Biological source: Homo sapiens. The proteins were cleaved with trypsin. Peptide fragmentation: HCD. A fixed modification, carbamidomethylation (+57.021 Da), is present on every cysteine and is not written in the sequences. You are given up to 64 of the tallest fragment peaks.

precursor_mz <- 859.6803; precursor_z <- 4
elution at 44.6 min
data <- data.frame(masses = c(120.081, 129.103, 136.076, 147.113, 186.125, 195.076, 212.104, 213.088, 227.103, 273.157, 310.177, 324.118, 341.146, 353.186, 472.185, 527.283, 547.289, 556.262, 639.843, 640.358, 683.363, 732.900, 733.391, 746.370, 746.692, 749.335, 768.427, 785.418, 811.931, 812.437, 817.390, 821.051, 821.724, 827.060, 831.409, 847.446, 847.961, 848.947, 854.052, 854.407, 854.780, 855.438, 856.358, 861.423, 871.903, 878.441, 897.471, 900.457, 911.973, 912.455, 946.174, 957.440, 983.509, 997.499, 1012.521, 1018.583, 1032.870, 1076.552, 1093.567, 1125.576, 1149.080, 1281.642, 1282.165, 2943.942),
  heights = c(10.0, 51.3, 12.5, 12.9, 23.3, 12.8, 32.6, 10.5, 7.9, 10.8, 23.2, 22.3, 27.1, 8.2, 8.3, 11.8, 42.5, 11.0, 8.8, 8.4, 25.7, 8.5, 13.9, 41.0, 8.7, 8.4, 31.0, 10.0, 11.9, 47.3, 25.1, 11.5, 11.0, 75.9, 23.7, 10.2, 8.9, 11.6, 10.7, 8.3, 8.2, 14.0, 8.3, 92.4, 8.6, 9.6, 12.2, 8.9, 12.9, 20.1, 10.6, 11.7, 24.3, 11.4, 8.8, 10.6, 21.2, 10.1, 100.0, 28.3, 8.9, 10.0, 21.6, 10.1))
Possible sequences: {"NPEMQFKPNTPETVEASAVSGKPPNGFSAIYK": "99%"}
Monoisotopic mass: 3434.6817 Da
Precursor mass error: +3.0 ppm
Intensity explained: 42%
Bond coverage: 15 of 31
Protein match: BCL-6 corepressor (BCOR, Q6W2J9)
Protein positions: 119-150
Species: Homo sapiens
Precursor neutral mass: 3434.692 Da
Order taken from the database: N1-P2, Q5-P11, E12-V14, G21-K22, P23-N25, G26-I30
Fragment ions: 120.081 = Imm-F, 129.103 = y1-H2O, 136.076 = Imm-Y, 147.113 = y1, 195.076 = b2-NH3, 212.104 = b2, 273.157 = int. SGK, 310.177 = y2, 324.118 = b3-NH3, 341.146 = b3, 472.185 = b4, 547.289 = y10^2, 556.262 = int. PETVE, 639.843 = y12^2, 683.363 = y13^2, 732.900 = y14^2, 749.335 = b13-NH3^2, 768.427 = y15^2, 785.418 = y7, 811.931 = y16^2, 847.446 = y17^2, 871.903 = b15^2, 911.973 = y18^2, 1076.552 = y21^2, 1093.567 = y10